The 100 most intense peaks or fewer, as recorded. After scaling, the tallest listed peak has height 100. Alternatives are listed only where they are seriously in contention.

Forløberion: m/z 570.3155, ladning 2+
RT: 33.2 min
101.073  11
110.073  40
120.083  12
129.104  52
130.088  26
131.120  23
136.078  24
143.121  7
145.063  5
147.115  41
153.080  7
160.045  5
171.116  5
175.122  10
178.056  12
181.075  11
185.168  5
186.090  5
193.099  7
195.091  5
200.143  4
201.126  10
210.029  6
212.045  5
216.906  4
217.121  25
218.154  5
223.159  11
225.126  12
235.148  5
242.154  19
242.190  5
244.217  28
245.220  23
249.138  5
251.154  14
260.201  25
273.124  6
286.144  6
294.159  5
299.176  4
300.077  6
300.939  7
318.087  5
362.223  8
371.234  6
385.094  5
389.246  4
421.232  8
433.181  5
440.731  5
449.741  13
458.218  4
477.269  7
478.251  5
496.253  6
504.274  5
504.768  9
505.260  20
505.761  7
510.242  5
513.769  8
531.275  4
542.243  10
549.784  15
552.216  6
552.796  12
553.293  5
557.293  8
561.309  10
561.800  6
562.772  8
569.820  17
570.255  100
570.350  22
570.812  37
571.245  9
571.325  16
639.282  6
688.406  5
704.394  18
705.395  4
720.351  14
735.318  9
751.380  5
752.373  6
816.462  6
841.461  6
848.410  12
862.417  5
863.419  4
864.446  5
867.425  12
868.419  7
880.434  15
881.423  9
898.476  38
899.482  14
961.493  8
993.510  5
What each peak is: 129.10 y1-H2O+, 147.12 y1+, 110.07 imm. H, 898.48 y8+, 130.09 y1-NH3+, 260.20 y2+, 505.26 b5-H2O+, 242.15 b2+, 704.39 y6+, 880.43 b8+, 899.48 y8+ M+1, 449.74 y8++, 225.13 b2-NH3+, 101.07 imm. Q, 561.31 parent-H2O++, 504.77 y9-H2O++, 421.23 y7++, 513.77 y9++, 841.46 y7+, 371.23 y3-H2O+, 561.80 parent-NH3++, 993.51 b9+, 751.38 b7+, 242.19 y2-H2O+, 504.27 y4+, 862.42 b8-H2O+, 299.18 b3+, 705.40 y6+ M+1, 389.25 y3+, 863.42 b8-H2O+ M+1
Best candidate: LQGHSLDELK
Reliability: confident, 99%
Mods: none; Molecular formula: C49H82N14O17; Theoretical neutral mass: 1138.5982 Da; Mass error: +16.0 ppm; Explained intensity: 37%; Bond coverage: 8 of 9; Observed mass: 1138.616 Da; Residues the ladder does not order: S5-L6

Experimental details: The sample: material: bacterial cells; medium: meat simulation medium; time: exponential growth phase. The protein sample was treated with trypsin for digestion. Acquisition: HCD on Q Exactive HF-X.